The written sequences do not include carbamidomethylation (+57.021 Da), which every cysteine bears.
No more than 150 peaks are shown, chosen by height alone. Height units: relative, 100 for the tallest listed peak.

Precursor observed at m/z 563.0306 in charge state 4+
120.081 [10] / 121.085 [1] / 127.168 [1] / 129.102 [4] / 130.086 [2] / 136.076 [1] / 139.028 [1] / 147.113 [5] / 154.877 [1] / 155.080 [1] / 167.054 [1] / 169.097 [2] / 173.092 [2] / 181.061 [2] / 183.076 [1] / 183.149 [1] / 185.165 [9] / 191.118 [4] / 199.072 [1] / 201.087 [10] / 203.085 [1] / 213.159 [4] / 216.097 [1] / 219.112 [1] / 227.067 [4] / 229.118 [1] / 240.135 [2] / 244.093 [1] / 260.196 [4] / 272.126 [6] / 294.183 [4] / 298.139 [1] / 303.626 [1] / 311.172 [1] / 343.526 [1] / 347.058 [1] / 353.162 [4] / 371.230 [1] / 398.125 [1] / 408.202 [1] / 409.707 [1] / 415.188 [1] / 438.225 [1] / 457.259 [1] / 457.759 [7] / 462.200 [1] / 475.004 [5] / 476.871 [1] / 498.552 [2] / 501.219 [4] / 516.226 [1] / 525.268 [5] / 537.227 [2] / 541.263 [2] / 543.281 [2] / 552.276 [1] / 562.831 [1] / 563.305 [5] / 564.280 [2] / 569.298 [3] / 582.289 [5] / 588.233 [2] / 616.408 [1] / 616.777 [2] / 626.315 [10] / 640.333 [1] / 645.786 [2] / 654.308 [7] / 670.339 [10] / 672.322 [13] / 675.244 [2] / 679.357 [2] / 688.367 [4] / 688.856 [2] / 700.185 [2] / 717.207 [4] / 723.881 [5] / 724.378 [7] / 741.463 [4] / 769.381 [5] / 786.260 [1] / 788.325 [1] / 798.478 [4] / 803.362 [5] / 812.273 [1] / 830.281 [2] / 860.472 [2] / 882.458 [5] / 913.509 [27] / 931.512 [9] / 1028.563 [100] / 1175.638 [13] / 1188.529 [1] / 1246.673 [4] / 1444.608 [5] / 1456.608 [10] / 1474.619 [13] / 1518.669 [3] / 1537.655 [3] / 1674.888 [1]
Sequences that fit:
1) EKADVEMAEAFPAEDKVELK (prob. 99%)
Modified residues: none
Mass error: -0.0 ppm
Intensity explained: 60%
Bonds covered: 13 of 19
Species: Trichoplusia ni
Residues the ladder does not order: E1-V5, K16-E18
Assignments: 120.081 = immonium F, 121.085 = immonium F isotope, 129.102 = y1-H2O, 130.086 = y1-NH3, 147.113 = y1, 169.097 = internal-PA, 173.092 = internal-AE-CO, 183.076 = internal-AE-H2O, 191.118 = internal-AF-CO, 201.087 = internal-AE, 203.085 = internal-MA, 219.112 = internal-AF, 229.118 = internal-VE, 240.135 = b2-H2O, 260.196 = y2, 272.126 = internal-AEA, 298.139 = internal-PAE, 311.172 = y8³⁺, 343.526 = y9³⁺, 371.230 = y3-H2O, 457.259 = y8-H2O²⁺, 525.268 = b5-H2O, 541.263 = internal-PAEDK, 543.281 = b5, 616.408 = y5, 640.333 = internal-PAEDKV, 654.308 = b6-H2O, 672.322 = b6, 679.357 = y12-H2O²⁺, 688.367 = y12²⁺, 723.881 = y13²⁺, 724.378 = y13²⁺ isotope, 803.362 = b7, 860.472 = y7, 913.509 = y8-H2O, 931.512 = y8, 1028.563 = y9, 1175.638 = y10, 1246.673 = y11, 1518.669 = b14

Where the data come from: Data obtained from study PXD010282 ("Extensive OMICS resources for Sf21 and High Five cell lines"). Species in the dataset: Spodoptera frugiperda and Trichoplusia ni. Enzymatic digestion was performed using trypsin. The software merged each recognised isotope cluster into one peak at charge 1.